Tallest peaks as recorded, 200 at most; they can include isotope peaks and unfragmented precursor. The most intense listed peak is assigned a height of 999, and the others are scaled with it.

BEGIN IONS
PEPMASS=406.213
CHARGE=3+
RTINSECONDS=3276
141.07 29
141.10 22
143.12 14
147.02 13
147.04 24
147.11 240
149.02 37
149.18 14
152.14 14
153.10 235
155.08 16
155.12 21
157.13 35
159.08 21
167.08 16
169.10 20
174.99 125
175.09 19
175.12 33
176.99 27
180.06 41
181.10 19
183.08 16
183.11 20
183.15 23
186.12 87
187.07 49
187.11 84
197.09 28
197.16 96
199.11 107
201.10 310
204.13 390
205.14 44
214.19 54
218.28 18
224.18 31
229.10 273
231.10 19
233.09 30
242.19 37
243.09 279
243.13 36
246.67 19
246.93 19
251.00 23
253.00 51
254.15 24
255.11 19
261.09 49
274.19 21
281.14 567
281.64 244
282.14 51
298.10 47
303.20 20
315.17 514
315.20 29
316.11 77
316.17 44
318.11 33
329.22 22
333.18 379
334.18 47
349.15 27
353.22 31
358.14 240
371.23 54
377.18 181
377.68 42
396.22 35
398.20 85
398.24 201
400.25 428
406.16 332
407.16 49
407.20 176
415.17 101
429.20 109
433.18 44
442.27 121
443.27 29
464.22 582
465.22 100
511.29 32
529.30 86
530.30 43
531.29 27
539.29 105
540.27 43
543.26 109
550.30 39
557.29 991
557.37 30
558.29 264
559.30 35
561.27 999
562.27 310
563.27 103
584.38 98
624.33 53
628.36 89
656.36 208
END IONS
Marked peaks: 561.27 y5+ | 557.29 b5+ | 464.22 y4+ | 281.14 y5++ | 315.17 y3-H2O+ | 204.13 y2+ | 333.18 y3+ | 201.10 internal PM-CO | 562.27 y5+ isotope | 229.10 internal PM | 558.29 b5+ isotope | 281.64 y5++ isotope | 147.11 y1+ | 358.14 internal PME | 656.36 b6+ | 442.27 b4+ | 543.26 y5-H2O+ | 429.20 internal IEAD | 539.29 b5-H2O+ | 563.27 y5+ 2nd isotope | 465.22 y4+ isotope | 628.36 a6+ | 186.12 y2-H2O+ | 529.30 a5+ | 187.11 y2-NH3+ | 316.11 internal EAD | 214.19 a2+ | 371.23 b3+ | 282.14 y5++ 2nd isotope | 261.09 internal ME | 187.07 internal AD | 334.18 y3+ isotope | 298.10 internal EAD-H2O | 205.14 y2+ isotope | 316.17 y3-H2O+ isotope | 540.27 b5-NH3+ | 530.30 a5+ isotope | 242.19 b2+ | 243.13 internal IE | 559.30 b5+ 2nd isotope | 318.11 internal MEG | 353.22 b3-H2O+ | 224.18 b2-H2O+ | 233.09 internal ME-CO | 443.27 b4+ isotope | 159.08 internal AD-CO
Possible sequences: {"KIEADVPMEGK": 0.99}
PTMs: none
Calculated monoisotopic mass: 1215.6169 Da
Intensity explained: 70%
Bonds covered: 9 of 10
Order taken from the database: K1-I2

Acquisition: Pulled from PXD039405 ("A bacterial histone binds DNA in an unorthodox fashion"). Sample conditions: organism: Bdellovibrio bacteriovorus; material: cells; extract: whole cell extract; method: Q Exactive, HCD, 120 min gradient. Protease for the digest: trypsin. Fragment ions were generated by HCD.